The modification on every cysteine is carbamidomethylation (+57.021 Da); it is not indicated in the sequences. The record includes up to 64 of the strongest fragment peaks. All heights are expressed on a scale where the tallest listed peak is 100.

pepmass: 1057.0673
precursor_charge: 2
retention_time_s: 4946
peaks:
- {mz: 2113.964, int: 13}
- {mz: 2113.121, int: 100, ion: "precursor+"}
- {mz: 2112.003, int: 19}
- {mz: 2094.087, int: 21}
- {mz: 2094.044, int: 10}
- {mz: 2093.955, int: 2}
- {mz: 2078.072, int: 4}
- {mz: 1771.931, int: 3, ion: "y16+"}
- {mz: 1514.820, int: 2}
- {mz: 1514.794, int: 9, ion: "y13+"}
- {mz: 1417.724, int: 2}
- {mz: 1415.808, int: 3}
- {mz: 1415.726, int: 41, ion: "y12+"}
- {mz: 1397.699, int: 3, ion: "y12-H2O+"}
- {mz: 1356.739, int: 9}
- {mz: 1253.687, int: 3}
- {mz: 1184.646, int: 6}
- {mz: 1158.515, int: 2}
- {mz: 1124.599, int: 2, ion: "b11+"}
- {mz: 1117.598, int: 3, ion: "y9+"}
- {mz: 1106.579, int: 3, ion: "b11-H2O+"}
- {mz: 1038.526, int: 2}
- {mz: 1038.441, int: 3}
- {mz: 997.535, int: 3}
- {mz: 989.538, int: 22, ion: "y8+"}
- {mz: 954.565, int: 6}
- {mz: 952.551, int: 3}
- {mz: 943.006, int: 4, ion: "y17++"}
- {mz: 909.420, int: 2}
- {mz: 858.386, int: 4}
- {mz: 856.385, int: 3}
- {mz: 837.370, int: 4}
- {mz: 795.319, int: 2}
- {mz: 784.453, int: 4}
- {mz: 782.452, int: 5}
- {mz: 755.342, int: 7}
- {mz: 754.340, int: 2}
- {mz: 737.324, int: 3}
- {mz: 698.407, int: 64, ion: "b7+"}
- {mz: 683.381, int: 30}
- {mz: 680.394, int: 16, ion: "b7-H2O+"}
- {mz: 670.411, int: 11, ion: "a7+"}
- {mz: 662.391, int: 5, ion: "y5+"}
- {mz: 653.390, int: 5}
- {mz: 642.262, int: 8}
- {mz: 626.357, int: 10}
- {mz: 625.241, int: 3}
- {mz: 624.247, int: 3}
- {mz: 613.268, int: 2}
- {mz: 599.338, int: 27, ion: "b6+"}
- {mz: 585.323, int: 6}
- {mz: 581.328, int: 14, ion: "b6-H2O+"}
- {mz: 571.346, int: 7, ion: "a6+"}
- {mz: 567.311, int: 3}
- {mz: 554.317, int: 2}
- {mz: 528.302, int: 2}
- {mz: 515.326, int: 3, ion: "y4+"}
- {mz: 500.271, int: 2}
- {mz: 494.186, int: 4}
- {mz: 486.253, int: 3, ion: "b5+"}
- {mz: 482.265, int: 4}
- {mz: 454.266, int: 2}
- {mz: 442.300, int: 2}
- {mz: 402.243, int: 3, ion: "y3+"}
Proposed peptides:
* VELGSLVPNSQPETFINIR (99%)
PTMs: none
Elemental formula: C94H153N25O30
Precursor error: -0.7 ppm
Matched intensity: 59%
Cleavages seen: 10 of 18
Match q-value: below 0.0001
Neutral mass: 2112.120 Da
Order not shown by the fragments: V1-E2, G4-S5, P8-S10, P12-T14, N17-R19

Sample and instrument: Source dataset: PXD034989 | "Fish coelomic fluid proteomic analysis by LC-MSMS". Proteolytic enzyme: trypsin. For these measurements the instrument was timsTOF Pro.